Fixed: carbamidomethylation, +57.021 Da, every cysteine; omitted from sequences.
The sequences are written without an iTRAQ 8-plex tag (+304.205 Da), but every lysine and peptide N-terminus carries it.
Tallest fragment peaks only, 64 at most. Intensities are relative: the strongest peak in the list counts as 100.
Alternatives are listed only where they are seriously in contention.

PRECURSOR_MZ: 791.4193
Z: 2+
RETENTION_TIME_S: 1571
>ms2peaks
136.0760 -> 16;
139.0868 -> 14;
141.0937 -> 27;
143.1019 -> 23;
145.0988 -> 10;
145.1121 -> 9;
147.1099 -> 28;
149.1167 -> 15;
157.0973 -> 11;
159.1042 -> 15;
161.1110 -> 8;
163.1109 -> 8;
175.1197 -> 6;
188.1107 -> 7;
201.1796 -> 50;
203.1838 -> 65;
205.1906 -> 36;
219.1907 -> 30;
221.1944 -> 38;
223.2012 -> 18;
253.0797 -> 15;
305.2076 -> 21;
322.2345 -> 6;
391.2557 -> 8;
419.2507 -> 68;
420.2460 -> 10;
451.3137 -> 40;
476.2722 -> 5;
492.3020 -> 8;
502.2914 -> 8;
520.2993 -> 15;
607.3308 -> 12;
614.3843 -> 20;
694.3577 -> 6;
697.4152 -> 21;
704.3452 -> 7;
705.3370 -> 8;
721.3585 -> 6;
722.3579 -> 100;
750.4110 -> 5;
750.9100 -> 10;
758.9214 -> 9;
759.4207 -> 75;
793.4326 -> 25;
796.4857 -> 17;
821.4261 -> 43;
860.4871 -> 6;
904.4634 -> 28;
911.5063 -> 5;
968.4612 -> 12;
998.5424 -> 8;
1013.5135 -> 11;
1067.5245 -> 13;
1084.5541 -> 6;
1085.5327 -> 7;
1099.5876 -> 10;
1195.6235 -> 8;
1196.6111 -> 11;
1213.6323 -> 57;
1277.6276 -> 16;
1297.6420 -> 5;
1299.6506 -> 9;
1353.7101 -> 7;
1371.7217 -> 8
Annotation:
mz,ion
722.3579,b4
759.4207,p-CH4SO^2
419.2507,b1
821.4261,b5
451.3137,y1
904.4634,b6-CH4SO
793.4326,a5
697.4152,y3-CH4SO
614.3843,y2
796.4857,y4-CH4SO
136.0760,immonium Y
520.2993,b2
1067.5245,b7-CH4SO
968.4612,b6
607.3308,b3
1099.5876,y7-CH4SO
502.2914,b2-H2O
391.2557,a1
492.3020,a2
998.5424,y6-CH4SO
705.3370,b4-NH3
704.3452,b4-H2O
860.4871,y4
911.5063,y5-CH4SO
Sequences that fit: {"NTSDVM[Oxidation]YK": "very high"}
Mods: oxidation on M6; Chemical formula: C54[13C]14H112N16[15N]2O22S; Precursor error: -5.6 ppm; Intensity explained: 47%; Cleavages seen: 7 of 7; Precursor neutral mass: 1580.824 Da

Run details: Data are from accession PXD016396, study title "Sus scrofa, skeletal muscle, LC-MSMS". Source species: Sus scrofa domesticus. Muscle lysed in SDS/urea buffer with PMSF, reduced with TCEP, alkylated with iodoacetamide, trypsin digested, iTRAQ 8-plex labelled, pooled and fractionated; nano-LC-MS/MS on an Orbitrap instrument. Conditions of this sample: run type: fraction series; strain: Duroc x Landrace x Large White crossbred; material: longissimus dorsi skeletal muscle; multiplexed diets: control (1.31% lysine), lysine deficiency (0.83% lysine), lysine rescue, pooled reference; fraction: 10. The protein sample was treated with trypsin for digestion. How were the spectra acquired? On Orbitrap Fusion, using HCD.